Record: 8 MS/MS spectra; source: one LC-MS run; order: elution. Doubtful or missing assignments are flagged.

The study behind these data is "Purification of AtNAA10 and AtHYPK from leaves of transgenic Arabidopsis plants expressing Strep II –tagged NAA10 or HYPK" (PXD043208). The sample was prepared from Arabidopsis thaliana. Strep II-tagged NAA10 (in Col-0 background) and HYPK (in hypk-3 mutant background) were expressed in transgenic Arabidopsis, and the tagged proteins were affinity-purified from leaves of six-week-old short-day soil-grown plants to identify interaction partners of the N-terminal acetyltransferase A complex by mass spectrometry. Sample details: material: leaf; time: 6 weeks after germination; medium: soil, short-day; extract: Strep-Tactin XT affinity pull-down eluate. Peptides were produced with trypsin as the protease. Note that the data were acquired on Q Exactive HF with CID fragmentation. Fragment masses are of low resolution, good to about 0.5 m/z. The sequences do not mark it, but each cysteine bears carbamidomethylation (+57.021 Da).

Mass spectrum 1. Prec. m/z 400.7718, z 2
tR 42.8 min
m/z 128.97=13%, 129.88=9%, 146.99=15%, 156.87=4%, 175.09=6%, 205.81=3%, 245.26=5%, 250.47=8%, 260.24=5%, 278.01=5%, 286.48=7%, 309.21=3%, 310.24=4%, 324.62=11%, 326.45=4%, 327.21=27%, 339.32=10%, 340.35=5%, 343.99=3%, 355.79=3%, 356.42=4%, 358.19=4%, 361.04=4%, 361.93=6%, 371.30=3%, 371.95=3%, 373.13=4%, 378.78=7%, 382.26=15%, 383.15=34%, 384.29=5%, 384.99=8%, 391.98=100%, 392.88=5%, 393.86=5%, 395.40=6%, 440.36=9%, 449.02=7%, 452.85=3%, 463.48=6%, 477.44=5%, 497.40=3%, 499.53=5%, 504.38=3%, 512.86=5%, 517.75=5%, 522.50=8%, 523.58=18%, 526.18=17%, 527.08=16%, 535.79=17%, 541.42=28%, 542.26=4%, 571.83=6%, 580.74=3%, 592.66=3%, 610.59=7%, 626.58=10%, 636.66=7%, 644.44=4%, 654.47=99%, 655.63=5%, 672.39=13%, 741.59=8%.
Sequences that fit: not identified

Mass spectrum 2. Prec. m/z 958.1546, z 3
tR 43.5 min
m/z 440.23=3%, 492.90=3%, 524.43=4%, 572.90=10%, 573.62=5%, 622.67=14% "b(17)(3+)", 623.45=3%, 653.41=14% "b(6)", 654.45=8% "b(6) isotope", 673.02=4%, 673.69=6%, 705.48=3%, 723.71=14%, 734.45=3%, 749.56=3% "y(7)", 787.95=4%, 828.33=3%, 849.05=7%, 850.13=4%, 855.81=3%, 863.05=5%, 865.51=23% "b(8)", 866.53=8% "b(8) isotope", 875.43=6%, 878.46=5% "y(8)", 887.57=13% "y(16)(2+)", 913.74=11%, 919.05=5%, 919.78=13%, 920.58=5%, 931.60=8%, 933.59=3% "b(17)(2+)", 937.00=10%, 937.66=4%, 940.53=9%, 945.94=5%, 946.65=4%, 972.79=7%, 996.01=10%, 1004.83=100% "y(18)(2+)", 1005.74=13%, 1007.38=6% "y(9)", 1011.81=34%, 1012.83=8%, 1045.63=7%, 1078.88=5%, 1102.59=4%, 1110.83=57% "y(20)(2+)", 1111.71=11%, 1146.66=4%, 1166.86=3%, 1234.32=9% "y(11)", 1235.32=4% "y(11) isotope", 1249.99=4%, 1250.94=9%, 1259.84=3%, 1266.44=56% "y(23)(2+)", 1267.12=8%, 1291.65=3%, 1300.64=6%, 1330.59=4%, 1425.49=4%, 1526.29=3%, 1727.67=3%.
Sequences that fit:
1. NVKPVDPDPHGQKLIQVEEPM(ox)AEASK (0.90)
Order not fixed by the main ion series: N1-K3, P4-D6, P7-D8, P9-H10, G11-I15, Q16-V17, P20-K26

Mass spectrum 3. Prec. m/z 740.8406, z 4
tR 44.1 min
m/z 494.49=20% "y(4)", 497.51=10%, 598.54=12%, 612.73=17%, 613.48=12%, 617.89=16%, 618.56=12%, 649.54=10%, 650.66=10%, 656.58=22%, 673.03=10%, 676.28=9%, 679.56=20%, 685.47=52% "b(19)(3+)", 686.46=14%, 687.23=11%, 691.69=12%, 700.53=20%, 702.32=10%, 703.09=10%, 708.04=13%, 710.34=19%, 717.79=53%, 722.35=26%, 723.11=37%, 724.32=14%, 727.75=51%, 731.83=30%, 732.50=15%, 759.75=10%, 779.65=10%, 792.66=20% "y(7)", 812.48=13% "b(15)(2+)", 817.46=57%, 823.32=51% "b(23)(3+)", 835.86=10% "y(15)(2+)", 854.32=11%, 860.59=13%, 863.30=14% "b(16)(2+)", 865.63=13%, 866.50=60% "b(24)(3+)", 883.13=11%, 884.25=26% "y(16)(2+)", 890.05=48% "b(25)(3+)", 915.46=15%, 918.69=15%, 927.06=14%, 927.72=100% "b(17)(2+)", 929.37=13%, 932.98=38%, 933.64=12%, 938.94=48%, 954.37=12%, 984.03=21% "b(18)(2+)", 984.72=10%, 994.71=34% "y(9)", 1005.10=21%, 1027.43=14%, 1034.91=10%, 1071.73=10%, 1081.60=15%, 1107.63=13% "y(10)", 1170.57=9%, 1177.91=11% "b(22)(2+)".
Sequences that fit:
1. KSNENGDTPNHPM(ox)GQTELSDGQLEAFK (0.98)
Order not fixed by the main ion series: K1-H11, M13-Q15, G21-Q22, F26-K27

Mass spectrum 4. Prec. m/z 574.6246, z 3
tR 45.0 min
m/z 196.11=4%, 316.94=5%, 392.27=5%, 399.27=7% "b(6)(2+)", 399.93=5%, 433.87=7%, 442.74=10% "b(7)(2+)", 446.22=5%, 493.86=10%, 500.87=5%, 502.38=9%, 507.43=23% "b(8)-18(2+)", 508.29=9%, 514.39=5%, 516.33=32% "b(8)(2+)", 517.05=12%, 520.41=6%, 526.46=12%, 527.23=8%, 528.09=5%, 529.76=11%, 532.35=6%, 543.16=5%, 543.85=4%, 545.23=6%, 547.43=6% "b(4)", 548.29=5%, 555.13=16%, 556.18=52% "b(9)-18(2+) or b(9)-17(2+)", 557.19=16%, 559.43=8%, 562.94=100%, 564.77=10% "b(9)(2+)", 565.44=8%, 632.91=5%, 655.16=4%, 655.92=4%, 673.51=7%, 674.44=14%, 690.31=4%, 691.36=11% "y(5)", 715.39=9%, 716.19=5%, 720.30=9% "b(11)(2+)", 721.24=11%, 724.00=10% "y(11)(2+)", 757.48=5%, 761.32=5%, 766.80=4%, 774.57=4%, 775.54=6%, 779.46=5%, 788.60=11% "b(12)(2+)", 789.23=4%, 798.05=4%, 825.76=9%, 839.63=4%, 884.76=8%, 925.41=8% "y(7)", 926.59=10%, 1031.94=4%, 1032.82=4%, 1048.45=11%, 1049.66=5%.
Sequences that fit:
1. FQDRLHSFPYFHK (0.95)
Order not fixed by the main ion series: F1-Q2, D3-R4, L5-H6, Y10-F11

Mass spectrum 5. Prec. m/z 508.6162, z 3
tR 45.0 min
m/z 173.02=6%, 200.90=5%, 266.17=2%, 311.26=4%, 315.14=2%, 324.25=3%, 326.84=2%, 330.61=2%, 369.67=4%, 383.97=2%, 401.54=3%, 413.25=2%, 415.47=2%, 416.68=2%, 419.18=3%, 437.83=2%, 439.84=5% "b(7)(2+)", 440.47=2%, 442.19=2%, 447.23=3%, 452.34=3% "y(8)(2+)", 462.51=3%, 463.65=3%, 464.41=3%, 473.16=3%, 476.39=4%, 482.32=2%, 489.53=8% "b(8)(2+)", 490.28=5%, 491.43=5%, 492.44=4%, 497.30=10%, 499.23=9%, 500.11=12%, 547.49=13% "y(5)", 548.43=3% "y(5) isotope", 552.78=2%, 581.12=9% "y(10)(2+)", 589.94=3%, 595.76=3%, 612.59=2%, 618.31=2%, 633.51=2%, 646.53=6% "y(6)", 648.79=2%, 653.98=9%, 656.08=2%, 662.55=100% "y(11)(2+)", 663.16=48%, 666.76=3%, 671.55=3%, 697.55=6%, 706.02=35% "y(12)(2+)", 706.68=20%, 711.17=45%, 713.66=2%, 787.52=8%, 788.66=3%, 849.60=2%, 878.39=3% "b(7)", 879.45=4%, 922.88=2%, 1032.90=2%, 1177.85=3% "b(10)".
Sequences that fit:
1. LSYKEQEVSLLSK (0.99)
Order not fixed by the main ion series: K4-E5, Q6-E7, S9-L10, L11-K13

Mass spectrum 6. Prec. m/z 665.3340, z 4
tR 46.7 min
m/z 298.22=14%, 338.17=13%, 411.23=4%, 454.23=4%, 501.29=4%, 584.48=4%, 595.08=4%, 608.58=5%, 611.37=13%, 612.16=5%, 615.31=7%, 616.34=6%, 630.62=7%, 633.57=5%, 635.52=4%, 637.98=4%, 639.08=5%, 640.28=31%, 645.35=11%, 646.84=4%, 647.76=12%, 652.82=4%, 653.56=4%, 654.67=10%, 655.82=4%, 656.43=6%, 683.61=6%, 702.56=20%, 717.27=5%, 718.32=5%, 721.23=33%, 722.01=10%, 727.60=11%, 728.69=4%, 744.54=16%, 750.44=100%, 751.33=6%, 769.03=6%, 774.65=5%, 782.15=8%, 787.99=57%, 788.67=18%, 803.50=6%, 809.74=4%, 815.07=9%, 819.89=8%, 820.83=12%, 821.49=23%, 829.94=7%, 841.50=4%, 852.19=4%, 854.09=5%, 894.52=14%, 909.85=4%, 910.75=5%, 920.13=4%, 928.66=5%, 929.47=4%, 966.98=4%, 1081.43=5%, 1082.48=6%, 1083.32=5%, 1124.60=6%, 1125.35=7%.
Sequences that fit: unidentified

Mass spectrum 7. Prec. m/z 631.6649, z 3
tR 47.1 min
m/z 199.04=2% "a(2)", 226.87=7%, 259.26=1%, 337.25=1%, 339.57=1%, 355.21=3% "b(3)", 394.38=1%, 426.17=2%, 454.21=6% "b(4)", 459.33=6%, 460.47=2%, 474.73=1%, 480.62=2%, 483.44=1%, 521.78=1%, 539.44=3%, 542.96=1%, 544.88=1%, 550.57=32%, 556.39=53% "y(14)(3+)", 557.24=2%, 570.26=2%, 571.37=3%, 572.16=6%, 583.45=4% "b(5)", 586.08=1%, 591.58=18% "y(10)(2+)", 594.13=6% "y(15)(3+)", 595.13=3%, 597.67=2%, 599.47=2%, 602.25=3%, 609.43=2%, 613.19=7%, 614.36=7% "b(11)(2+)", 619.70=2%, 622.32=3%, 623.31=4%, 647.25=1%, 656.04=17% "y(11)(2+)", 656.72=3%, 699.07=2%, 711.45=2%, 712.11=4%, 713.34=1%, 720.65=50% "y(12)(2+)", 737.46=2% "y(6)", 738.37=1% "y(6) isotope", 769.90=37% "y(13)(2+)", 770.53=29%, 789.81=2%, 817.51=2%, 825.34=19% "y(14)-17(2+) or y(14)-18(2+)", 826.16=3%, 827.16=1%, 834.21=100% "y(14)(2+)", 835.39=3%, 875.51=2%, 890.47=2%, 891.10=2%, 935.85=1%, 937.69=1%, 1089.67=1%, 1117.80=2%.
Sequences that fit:
1. LIQVEEPM(ox)AEASKYLR (0.99)
Order not fixed by the main ion series: P7-E10, S12-R16

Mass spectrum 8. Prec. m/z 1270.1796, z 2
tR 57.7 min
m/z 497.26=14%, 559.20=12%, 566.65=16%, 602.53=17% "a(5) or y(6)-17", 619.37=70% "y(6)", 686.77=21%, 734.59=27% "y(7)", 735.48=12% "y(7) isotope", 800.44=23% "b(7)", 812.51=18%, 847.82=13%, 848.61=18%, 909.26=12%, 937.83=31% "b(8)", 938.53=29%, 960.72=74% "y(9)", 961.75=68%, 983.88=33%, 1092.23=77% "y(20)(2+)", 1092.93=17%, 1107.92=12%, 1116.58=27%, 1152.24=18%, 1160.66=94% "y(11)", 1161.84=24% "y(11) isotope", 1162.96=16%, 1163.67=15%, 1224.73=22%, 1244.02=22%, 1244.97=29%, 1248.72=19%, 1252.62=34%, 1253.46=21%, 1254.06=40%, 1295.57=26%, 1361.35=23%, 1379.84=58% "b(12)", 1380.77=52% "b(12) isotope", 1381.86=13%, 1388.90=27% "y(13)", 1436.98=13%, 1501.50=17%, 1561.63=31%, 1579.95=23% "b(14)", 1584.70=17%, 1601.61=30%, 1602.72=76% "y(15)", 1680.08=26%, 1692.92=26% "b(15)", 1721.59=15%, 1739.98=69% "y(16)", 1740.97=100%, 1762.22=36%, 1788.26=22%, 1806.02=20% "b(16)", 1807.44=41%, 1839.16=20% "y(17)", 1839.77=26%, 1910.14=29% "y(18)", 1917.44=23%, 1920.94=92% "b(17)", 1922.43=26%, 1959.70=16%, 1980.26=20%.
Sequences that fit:
1. LKDCIAVHTLLDTVLLDSQAASR (0.99)
Order not fixed by the main ion series: L1-D3, C4-I5, T9-L10, L11-D12, T13-V14, S18-R23